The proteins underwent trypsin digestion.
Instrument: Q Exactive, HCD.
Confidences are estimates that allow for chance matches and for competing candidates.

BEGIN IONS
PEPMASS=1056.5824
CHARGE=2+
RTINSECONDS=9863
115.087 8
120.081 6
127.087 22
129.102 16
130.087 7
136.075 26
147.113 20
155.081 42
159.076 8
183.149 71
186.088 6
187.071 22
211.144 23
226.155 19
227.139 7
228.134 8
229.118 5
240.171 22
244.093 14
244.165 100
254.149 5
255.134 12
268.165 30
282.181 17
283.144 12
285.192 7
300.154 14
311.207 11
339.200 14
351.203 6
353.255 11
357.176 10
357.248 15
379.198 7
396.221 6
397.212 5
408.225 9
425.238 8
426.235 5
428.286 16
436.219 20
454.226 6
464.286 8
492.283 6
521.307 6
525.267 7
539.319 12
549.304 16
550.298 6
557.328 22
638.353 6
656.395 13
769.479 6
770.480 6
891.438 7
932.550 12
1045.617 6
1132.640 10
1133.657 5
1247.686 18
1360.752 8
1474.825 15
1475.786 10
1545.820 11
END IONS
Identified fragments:
* 127.087 = int GP-CO
* 129.102 = y1-H2O
* 130.087 = y1-NH3
* 136.075 = imm Y
* 147.113 = y1
* 155.081 = int GP
* 159.076 = a2
* 183.149 = int PI-CO
* 186.088 = int AN
* 187.071 = b2
* 211.144 = int PI
* 226.155 = y2-H2O
* 227.139 = y2-NH3
* 228.134 = int NL
* 229.118 = int LD
* 244.165 = y2
* 268.165 = int IGP
* 282.181 = int PIA
* 300.154 = b3
* 339.200 = int GPIA
* 357.176 = b4
* 357.248 = y3
* 396.221 = int PIAN
* 426.235 = a5
* 428.286 = y4
* 436.219 = b5-H2O
* 454.226 = b5
* 539.319 = y5-H2O
* 549.304 = b6-H2O
* 557.328 = y5
* 638.353 = b7
* 656.395 = y6
* 769.479 = y7
* 932.550 = y8
* 1045.617 = y9
* 1247.686 = y11
* 1474.825 = y13
Best match: GEIGPIANLDSLYLVEALPK (confident)
Modified residues: none | Error: -0.6 ppm | Backbone bonds with an ion: 15 of 19 | Observed mass: 2111.150 Da | Order not shown by the fragments: G1-E2, I6-A7, N8-L9, D10-S11